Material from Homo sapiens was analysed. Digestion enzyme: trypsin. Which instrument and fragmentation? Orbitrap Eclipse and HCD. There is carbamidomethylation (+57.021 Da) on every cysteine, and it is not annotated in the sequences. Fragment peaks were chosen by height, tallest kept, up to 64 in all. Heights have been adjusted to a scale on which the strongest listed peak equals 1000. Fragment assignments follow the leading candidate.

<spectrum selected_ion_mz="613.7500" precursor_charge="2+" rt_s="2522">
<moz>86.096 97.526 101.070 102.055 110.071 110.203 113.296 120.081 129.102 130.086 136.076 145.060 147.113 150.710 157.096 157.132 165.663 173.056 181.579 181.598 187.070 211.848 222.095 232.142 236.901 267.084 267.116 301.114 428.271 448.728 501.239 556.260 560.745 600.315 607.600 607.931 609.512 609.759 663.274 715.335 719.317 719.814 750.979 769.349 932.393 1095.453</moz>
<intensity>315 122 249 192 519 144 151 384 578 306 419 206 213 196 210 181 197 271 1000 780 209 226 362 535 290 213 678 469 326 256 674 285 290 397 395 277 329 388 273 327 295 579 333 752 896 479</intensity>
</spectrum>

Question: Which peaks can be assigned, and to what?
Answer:
- y2, 232.142
- y5, 501.239
- y6, 600.315
- y7, 715.335
- y9, 932.393
- y10, 1095.453
- a2, 267.116
- Y immonium, 136.076

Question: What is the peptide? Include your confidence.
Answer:
1) MYGCDVGPDGR [99%]